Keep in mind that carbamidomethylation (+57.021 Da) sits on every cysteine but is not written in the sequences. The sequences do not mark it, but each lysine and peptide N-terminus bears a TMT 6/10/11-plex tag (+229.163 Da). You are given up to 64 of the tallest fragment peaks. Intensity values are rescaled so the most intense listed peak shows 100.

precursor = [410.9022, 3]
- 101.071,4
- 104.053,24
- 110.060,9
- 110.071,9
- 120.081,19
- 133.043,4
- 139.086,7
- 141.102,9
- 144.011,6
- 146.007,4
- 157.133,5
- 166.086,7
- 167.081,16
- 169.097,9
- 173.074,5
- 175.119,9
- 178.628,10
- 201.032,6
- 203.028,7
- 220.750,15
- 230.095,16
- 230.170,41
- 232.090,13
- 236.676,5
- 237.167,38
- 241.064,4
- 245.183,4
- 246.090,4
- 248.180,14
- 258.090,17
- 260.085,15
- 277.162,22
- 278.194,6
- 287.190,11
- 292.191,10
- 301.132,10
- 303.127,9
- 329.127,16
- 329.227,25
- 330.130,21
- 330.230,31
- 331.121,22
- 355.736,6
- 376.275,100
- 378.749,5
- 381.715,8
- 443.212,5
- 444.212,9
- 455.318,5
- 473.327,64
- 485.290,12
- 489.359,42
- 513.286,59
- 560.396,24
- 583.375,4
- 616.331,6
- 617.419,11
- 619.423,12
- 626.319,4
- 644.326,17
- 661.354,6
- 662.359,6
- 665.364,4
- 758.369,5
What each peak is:
mz,ion
376.28,y1
473.33,y2
513.29,b3
230.17,tag ion
237.17,y2(2+)
104.05,imm(M)
644.33,b4
485.29,a3
287.19,b1
616.33,a4
455.32,y2-H2O
758.37,b5
626.32,b4-H2O
Assignment: GPEMNPK
How sure: 0.98
Mods: only the fixed ones; Elemental formula: C48[13C]8H93N11[15N]2O15S; Theoretical neutral mass: 1229.6844 Da; Mass error: +0.3 ppm; Bond coverage: 5 of 6; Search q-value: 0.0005; Species: Oceanidesulfovibrio marinus; Order taken from the database: P2-E3

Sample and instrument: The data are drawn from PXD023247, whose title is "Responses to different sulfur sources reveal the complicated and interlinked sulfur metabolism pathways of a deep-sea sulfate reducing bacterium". The sample was taken from Oceanidesulfovibrio marinus. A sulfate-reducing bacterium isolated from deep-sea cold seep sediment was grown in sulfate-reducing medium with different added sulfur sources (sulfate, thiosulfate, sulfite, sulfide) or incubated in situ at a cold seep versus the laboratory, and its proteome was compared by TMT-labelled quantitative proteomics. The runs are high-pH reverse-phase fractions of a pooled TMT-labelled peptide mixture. The peptides result from digestion with trypsin. Instrument and fragmentation method: Q Exactive Plus, HCD.